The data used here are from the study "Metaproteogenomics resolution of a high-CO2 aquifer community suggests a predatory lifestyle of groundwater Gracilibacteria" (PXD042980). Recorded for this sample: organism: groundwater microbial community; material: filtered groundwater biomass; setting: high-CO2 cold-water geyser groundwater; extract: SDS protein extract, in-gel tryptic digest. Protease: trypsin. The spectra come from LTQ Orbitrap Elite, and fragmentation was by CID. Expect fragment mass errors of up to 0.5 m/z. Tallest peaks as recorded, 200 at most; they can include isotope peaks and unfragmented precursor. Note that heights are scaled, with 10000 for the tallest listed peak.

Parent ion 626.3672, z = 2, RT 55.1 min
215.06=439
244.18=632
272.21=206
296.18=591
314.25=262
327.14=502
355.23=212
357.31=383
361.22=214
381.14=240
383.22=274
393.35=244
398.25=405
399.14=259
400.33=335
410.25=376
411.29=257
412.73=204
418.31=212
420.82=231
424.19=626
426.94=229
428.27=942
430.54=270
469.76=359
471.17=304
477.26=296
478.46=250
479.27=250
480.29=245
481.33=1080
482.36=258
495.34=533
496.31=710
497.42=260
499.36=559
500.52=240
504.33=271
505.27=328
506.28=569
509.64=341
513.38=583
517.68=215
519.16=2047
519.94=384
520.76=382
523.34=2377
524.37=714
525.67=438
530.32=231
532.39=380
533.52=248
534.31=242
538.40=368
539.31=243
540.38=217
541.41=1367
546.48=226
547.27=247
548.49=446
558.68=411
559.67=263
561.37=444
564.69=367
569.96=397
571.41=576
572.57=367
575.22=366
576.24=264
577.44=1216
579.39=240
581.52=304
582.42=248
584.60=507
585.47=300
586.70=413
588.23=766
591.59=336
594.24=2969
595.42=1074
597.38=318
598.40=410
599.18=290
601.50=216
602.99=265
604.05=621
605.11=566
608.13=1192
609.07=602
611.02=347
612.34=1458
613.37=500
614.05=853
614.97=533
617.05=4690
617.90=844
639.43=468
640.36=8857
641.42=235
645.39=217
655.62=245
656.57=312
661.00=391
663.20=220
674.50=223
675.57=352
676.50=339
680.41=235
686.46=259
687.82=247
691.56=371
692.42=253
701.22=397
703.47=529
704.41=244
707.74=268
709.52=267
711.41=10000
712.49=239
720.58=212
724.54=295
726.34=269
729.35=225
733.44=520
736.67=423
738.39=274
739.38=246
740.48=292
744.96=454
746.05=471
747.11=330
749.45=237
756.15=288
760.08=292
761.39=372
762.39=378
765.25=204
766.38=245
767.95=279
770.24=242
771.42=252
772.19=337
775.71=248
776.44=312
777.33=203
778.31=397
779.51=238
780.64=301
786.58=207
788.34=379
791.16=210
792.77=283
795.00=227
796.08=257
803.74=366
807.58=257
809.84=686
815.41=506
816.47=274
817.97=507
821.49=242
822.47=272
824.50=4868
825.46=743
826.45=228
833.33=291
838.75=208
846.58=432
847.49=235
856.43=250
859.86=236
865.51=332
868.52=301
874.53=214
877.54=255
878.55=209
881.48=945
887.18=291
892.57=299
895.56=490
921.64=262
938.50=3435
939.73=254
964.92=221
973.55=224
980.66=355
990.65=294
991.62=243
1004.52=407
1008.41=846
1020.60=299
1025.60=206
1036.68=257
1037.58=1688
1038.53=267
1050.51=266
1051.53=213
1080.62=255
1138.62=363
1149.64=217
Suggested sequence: ITVNLAPADLPK
Est. probability: 99%
Close rivals: none
Modified residues: none
Elemental formula: C57H98N14O17
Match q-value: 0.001
Precursor neutral mass: 1250.720 Da
Order not fixed by the main ion series: A8-D9, P11-K12
Peak labels:
y2: 244.18
b3-18: 296.18
b3: 314.25
y3: 357.31
b4-18: 410.25
b4: 428.27
a5: 513.38
y10^2: 519.16
b5-18: 523.34
b5: 541.41
b6-18: 594.24
b6-18 13C: 595.42
b6: 612.34
b6 13C: 613.37
precursor-18^2: 617.05
y6: 640.36
y6 13C: 641.42
b7: 709.52
y7: 711.41
y7 13C: 712.49
y8: 824.50
y8 13C: 825.46
b9: 895.56
y9: 938.50
y10: 1037.58
y10 13C: 1038.53
y11: 1138.62